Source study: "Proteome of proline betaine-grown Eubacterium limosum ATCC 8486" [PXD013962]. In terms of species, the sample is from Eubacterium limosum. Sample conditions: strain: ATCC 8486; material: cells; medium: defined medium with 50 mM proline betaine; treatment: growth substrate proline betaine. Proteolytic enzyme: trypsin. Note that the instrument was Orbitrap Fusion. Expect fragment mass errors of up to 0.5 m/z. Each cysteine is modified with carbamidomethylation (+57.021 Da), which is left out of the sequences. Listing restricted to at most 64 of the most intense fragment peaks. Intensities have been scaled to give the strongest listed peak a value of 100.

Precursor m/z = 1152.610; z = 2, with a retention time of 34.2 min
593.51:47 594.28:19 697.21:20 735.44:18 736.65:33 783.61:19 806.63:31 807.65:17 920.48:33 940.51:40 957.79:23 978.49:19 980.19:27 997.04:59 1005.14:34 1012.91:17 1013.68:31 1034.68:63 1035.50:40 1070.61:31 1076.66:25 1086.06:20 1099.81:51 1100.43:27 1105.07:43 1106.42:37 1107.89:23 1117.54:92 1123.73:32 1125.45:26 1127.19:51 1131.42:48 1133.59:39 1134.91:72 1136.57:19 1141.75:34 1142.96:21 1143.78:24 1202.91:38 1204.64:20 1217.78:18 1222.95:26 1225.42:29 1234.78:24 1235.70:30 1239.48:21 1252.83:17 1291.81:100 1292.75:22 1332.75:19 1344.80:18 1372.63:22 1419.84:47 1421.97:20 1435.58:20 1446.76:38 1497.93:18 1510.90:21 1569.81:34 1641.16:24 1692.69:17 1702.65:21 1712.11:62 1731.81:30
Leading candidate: LVVIMGGSQGAGSINNAAASFIAR
Confidence: good
Modified residues: none
Formula: C99H166N30O31S
Intensity explained: 38%
Bonds covered: 10 of 23
Organism: Eubacterium limosum
Order not fixed by the main ion series: L1-V3, M5-Q9, G10-A11, S13-I14, S20-R24
Ions assigned: 593.51 is y5; 735.44 is y7; 806.63 is y8; 807.65 is y8 13C; 920.48 is y9; 940.51 is y20^2+; 997.04 is y21^2+; 1013.68 is b11; 1034.68 is y10; 1035.50 is y10 13C; 1070.61 is b12; 1143.78 is precursor-H2O^2+; 1217.78 is y12-NH3; 1234.78 is y12; 1252.83 is b14-H2O; 1291.81 is y13; 1292.75 is y13 13C; 1344.80 is y14-H2O; 1419.84 is y15; 1569.81 is b17; 1712.11 is b19